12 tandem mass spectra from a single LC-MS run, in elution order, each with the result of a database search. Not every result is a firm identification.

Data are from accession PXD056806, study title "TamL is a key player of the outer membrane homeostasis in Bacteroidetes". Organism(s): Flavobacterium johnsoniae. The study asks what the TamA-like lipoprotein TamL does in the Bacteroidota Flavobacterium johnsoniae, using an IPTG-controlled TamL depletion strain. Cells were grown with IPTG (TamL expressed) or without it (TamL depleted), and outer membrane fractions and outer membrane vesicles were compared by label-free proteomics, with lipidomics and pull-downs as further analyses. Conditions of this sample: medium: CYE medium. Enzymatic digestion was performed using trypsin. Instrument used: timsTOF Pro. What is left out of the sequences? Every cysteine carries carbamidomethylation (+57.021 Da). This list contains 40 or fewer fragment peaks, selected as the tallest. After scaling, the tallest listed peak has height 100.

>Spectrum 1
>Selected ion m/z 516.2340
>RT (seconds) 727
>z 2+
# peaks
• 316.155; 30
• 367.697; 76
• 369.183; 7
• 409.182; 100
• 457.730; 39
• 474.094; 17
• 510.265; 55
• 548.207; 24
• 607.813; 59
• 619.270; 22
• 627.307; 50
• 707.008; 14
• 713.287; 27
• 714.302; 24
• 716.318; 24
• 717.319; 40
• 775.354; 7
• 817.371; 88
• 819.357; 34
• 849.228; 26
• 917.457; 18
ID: DVTPEDAER [high]
Formula: C41H66N12O19
Observed mass: 1030.453 Da
Fragment annotation: 619.270 y5, 716.318 y6, 817.371 y7, 409.182 y7 2+, 316.155 b3

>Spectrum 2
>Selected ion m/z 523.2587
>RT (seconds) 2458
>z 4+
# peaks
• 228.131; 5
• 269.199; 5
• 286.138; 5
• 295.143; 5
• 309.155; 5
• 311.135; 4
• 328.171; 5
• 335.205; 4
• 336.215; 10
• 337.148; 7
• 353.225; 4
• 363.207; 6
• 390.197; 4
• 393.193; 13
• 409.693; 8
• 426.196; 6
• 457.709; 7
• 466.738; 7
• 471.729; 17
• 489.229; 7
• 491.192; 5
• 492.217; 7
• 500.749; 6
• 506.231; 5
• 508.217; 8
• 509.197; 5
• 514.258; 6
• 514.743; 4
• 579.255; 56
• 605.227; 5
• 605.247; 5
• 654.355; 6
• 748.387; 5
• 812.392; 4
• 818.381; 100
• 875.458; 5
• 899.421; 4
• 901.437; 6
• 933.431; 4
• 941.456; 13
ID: GILNGQADSTNWWIWSGGK [low]
Observed mass: 2089.006 Da
Fragment annotation: 818.381 y14 2+, 654.355 b7

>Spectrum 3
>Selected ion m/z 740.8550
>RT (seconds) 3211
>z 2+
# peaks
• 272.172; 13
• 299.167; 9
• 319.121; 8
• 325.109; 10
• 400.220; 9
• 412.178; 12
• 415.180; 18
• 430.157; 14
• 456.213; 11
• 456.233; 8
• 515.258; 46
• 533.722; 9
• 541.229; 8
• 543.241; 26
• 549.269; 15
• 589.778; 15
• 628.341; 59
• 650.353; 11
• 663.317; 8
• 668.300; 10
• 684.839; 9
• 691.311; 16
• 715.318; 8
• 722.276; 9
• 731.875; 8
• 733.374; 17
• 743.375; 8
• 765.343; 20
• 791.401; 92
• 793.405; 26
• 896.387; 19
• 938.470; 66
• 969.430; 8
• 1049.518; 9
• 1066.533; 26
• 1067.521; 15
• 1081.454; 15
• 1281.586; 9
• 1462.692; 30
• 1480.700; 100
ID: IDGEQFYLDQPR [very high]
Formula: C66H97N17O22
Observed mass: 1479.695 Da
Fragment annotation: 272.172 y2, 515.258 y4, 628.341 y5, 791.401 y6, 938.470 y7, 1066.533 y8, 415.180 b4, 543.241 b5, 1049.518 y8-NH3, 589.778 y9-NH3 2+, 1480.700 prec, 430.157 internal DGEQ

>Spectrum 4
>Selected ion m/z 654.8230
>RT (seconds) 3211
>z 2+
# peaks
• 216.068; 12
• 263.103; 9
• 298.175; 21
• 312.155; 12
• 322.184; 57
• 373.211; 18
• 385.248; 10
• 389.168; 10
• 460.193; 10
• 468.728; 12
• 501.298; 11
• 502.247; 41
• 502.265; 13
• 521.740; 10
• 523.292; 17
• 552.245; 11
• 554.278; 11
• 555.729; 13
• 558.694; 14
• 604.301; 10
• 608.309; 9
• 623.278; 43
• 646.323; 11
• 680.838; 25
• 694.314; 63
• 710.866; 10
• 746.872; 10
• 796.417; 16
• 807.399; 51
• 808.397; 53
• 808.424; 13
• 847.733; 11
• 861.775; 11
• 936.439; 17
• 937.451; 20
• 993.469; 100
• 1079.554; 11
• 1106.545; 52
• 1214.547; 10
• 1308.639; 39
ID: RMVDLASANGM(ox)K [high]
Formula: C52H93N17O18S2
Observed mass: 1307.631 Da
Fragment annotation: 623.278 y6, 694.314 y7, 807.399 y8, 502.247 b4, 646.323 prec-NH3 2+, 1308.639 prec, 808.397 y8 iso1

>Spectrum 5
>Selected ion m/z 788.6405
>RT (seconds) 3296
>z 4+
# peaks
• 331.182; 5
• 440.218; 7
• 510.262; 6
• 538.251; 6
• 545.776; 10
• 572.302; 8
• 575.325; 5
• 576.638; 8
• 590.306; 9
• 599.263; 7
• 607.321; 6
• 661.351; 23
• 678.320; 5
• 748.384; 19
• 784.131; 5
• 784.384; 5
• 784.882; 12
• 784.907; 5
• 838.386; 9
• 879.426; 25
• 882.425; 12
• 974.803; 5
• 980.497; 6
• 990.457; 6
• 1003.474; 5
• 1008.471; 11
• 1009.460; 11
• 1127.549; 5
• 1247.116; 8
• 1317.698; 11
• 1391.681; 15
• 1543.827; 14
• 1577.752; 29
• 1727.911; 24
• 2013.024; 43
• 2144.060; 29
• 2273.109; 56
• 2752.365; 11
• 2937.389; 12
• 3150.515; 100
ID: TIDAHHYLRPIPQGQLDGMEMSADEKAK [high]
Formula: C135H215N39O44S2
Observed mass: 3150.533 Da
Fragment annotation: 590.306 y5, 661.351 y6, 331.182 y6 2+, 748.384 y7, 879.426 y8, 440.218 y8 2+, 1008.471 y9, 2937.389 y26, 538.251 b5, 838.386 b7, 1317.698 b11, 1727.911 b15, 576.638 b15 3+, 2013.024 b18, 2144.060 b19, 2273.109 b20, 572.302 y5-H2O, 990.457 y9-H2O, 545.776 b9-NH3 2+, 784.131 prec-H2O 4+, 784.384 prec-NH3 4+

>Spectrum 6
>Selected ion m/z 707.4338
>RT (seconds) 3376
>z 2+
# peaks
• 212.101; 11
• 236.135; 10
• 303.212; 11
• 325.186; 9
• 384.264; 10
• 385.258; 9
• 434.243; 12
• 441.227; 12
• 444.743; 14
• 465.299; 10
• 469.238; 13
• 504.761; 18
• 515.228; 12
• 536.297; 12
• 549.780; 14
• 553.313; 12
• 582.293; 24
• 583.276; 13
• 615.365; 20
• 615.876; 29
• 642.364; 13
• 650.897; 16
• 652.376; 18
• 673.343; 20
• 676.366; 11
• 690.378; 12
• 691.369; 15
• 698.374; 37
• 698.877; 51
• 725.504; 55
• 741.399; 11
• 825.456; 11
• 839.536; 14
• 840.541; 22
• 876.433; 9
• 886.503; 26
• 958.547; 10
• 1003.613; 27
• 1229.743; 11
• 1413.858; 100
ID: IAGGLYNPVILKR [high]
Formula: C66H112N18O16
Observed mass: 1412.853 Da
Fragment annotation: 303.212 y2, 725.504 y6, 839.536 y7, 1229.743 y11, 615.365 y11 2+, 650.897 y12 2+, 1413.858 prec

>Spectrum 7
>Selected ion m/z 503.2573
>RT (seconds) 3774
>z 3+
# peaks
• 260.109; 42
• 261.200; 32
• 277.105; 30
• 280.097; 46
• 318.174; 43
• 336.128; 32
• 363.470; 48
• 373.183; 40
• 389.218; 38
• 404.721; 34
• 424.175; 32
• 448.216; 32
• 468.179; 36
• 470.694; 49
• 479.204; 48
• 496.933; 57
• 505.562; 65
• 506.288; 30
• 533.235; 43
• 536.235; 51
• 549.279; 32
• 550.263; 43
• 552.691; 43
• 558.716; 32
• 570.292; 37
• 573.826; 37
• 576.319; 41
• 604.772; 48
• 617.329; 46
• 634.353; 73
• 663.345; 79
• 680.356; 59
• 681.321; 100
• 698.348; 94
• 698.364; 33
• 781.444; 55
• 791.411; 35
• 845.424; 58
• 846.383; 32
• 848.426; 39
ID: SKYGNLFQM(ox)YLK [high]
Formula: C70H106N16O19S
Observed mass: 1506.750 Da
Fragment annotation: 570.292 y4, 698.348 y5, 845.424 y6, 550.263 b5, 663.345 b6, 681.321 b11 2+, 634.353 y5-CH4SO, 533.235 b5-NH3, 389.218 internal LFQ, 448.216 internal YGNL

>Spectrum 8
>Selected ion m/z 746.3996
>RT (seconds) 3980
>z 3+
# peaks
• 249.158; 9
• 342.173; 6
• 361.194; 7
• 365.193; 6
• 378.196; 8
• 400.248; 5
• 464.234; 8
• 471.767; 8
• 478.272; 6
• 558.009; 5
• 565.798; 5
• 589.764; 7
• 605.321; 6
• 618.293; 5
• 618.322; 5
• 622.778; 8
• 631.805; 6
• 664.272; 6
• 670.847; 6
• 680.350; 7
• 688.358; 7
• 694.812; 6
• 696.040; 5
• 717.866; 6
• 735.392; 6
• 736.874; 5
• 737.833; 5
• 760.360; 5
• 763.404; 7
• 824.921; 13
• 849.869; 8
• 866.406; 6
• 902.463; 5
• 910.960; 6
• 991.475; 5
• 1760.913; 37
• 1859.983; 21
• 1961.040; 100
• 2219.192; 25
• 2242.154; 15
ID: LYTVINNSNKVEVMDVVTAK [high]
Formula: C98H165N25O32S
Observed mass: 2236.177 Da
Fragment annotation: 763.404 y7, 1760.913 y16, 1859.983 y17, 1961.040 y18, 378.196 b3, 688.358 b12 2+, 400.248 y4-H2O, 565.798 b10-NH3 2+, 249.158 a2, 342.173 internal INN

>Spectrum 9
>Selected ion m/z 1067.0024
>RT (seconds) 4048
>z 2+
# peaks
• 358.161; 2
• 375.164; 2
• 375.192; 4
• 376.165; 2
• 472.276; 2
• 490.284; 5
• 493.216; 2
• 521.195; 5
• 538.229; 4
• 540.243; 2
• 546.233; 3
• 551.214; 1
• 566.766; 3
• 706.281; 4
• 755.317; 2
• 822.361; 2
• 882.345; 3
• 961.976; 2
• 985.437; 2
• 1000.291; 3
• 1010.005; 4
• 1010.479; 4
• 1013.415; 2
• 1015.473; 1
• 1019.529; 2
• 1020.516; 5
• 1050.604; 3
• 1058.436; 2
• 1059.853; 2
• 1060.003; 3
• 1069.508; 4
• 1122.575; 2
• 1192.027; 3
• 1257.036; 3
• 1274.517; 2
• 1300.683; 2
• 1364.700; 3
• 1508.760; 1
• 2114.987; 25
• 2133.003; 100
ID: NPYYGSSMLTCGNVVETIK [high]
Formula: C92H145N23O31S2
Observed mass: 2131.990 Da
Fragment annotation: 490.284 y4, 1019.529 y9, 1364.700 y12, 375.164 b3, 538.229 b4, 1274.517 b11, 472.276 y4-H2O, 521.195 b4-NH3, 882.345 b8-H2O, 2133.003 prec

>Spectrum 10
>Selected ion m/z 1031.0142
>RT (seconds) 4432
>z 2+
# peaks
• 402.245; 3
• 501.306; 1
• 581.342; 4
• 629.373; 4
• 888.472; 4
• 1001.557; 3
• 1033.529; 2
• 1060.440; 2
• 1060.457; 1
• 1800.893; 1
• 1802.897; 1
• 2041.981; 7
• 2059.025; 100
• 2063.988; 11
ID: MQWTNDANVLCVQVLNR [high]
Formula: C87H141N27O27S2
Observed mass: 2060.014 Da
Fragment annotation: 402.245 y3, 501.306 y4, 629.373 y5, 888.472 y7, 1001.557 y8, 1060.457 b9

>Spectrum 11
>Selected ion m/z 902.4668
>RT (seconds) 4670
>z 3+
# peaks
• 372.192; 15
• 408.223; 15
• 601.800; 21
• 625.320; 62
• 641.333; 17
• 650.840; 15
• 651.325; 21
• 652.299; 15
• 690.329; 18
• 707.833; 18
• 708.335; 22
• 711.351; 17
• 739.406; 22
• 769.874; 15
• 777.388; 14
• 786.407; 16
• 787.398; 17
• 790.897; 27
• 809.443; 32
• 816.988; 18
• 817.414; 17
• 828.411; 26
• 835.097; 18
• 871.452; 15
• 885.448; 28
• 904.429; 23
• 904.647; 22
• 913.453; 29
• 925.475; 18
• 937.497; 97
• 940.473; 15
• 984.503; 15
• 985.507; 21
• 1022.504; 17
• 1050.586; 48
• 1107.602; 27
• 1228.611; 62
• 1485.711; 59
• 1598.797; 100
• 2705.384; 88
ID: APNRFEAGTGNIADAIGLGAAIDYVTK [high]
Formula: C119H189N33O39
Observed mass: 2704.379 Da
Fragment annotation: 625.320 y5, 809.443 y7, 937.497 y9, 1050.586 y10, 1107.602 y11, 739.406 y15 2+, 1228.611 b12, 1485.711 b15, 1598.797 b16, 828.411 b17 2+, 984.503 b21 2+, 790.897 b16-H2O 2+, 940.473 b20-NH3 2+, 2705.384 prec

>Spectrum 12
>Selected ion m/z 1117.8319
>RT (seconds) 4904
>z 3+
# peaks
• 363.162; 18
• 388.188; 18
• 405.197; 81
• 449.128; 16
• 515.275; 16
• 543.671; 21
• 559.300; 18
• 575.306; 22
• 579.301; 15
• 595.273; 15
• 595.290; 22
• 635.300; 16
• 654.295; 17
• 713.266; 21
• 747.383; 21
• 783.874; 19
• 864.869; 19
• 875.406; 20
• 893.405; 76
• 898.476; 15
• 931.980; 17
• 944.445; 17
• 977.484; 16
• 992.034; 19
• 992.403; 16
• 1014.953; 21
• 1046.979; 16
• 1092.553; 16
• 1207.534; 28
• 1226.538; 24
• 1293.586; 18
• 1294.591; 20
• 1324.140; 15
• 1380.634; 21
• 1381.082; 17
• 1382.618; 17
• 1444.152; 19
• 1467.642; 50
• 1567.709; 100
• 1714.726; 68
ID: VGYQFNDNWTVGGEFAVSSSNDETTAGIEEK [high]
Formula: C145H211N37O55
Observed mass: 3350.474 Da
Fragment annotation: 405.197 y3, 575.306 y5, 747.383 y7, 977.484 y9, 1293.586 y12, 1380.634 y13, 1467.642 y14, 783.874 y15 2+, 1207.534 y23 2+, 595.290 b5, 1567.709 b14, 1714.726 b15, 595.273 y11-NH3 2+, 1444.152 y27-NH3 2+, 1294.591 y12 iso1